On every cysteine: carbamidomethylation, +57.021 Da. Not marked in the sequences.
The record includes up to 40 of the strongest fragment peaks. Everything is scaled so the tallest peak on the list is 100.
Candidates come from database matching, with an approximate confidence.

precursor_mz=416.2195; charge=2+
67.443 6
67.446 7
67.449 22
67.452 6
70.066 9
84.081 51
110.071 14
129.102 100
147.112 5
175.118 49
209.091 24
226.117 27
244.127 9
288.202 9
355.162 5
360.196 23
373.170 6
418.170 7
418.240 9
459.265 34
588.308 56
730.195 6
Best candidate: DKEVANR (prob. 95%)
Modified residues: none
Formula: C33H58N12O13
Calculated monoisotopic mass: 830.4246 Da
Precursor mass error: -0.2 ppm
Intensity explained: 54%
Bond coverage: 4 of 6
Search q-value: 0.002
Protein's organism: Homo sapiens
Measured neutral mass: 830.424 Da
Residues whose order the peaks leave open: D1-K2, A5-N6
Identified fragments:
67.443 6 unassigned
67.446 7 unassigned
67.449 22 unassigned
67.452 6 unassigned
70.066 9 unassigned
84.081 51 imm K-NH3
110.071 14 unassigned
129.102 100 unassigned
147.112 5 unassigned
175.118 49 y1+
209.091 24 unassigned
226.117 27 b2-H2O+
244.127 9 b2+
288.202 9 unassigned
355.162 5 b3-H2O+
360.196 23 y3+
373.170 6 b3+
418.170 7 unassigned
418.240 9 unassigned
459.265 34 y4+
588.308 56 y5+
730.195 6 unassigned

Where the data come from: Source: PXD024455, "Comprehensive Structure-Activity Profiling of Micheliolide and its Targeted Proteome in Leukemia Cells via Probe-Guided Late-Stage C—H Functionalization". The sample analysed here came from Homo sapiens. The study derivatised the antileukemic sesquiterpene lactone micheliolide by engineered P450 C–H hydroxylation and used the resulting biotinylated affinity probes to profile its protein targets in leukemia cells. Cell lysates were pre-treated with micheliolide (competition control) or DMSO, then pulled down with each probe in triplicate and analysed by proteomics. Sample conditions: strain: M9-ENL1; material: cell lysate; extract: neutravidin pull-down with biotinylated micheliolide probe. Digestion enzyme: trypsin. Spectra from Q Exactive Plus, fragmentation method HCD.